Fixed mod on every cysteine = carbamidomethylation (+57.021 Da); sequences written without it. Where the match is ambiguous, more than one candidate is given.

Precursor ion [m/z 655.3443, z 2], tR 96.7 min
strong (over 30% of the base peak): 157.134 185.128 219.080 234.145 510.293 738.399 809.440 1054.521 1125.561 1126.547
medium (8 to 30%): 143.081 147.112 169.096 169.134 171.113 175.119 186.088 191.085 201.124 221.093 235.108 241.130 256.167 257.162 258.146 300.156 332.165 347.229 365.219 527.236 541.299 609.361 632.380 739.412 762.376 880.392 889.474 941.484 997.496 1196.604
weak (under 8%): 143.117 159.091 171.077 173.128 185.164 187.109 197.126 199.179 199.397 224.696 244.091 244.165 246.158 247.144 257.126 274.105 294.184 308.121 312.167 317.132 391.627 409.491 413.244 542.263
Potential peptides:
1. LAAGGMAEVYLSK | 0.99
Modifications: none
Chemical formula: C58H96N14O18S
Bonds covered: 11 of 12
Precursor neutral mass: 1308.674 Da
Residues the ladder does not order: G5-M6
Fragment annotation: [(143.081, "internal-AA"), (147.112, "y1"), (157.134, "a2"), (173.128, "internal-LS-28"), (185.128, "b2"), (186.088, "internal-AGG"), (201.124, "internal-LS"), (234.145, "y2"), (256.167, "b3"), (257.126, "internal-AAGG"), (300.156, "internal-AEV"), (347.229, "y3"), (510.293, "y4"), (609.361, "y5"), (738.399, "y6"), (809.440, "y7"), (997.496, "y9"), (1054.521, "y10"), (1125.561, "y11"), (1196.604, "y12")]

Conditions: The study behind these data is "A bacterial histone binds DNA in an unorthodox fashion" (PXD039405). Recorded for this sample: organism: Bdellovibrio bacteriovorus; material: cells; extract: whole cell extract; method: Q Exactive, HCD, 120 min gradient. Enzyme used for proteolysis: trypsin. Fragmentation by HCD.